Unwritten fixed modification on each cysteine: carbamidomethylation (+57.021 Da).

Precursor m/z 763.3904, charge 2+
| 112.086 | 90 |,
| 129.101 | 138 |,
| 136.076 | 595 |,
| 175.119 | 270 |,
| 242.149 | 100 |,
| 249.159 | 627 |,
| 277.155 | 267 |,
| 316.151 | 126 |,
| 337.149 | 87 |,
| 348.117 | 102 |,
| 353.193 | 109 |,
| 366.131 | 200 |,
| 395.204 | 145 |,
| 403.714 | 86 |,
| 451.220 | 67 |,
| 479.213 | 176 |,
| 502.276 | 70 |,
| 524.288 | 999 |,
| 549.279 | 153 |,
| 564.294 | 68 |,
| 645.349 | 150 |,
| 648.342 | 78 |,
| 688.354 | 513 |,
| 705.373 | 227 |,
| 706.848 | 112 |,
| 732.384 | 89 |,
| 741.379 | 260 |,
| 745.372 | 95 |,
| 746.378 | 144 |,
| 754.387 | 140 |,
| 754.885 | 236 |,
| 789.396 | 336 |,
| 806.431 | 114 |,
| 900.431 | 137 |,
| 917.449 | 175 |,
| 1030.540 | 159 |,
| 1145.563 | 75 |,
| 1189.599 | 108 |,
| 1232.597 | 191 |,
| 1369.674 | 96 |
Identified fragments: 112.086 Imm-R-NH3, 136.076 Imm-Y, 175.119 y1, 242.149 internal-LQ, 249.159 a2, 277.155 b2, 316.151 internal-SDL, 348.117 internal-YSD-H2O, 353.193 y6++, 366.131 internal-YSD, 395.204 y3, 403.714 y7++, 451.220 a4, 479.213 b4, 524.288 y9++, 688.354 y6-NH3, 705.373 y6, 706.848 y12++, 754.387 p-H2O++, 754.885 p-NH3++, 789.396 y7-NH3, 806.431 y7, 917.449 y8-NH3, 1030.540 y9-NH3, 1145.563 y10-NH3, 1232.597 y11-NH3
Possible sequences:
1. LYSDLQTPGRYGR: very strong
Mods: none
Molecular formula: C67H104N20O21
Calculated mass: 1524.7685 Da
Precursor error: -1.5 ppm
Explained intensity: 79%
Precursor neutral mass: 1524.766 Da
Order not shown by the fragments: S3-D4, L5-Q6, P8-R10, Y11-G12

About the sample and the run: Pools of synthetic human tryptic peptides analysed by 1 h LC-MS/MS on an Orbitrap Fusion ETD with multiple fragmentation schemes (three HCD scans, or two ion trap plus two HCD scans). Experimental condition: run type: standard. Fragmented by HCD. Material: synthetic peptides.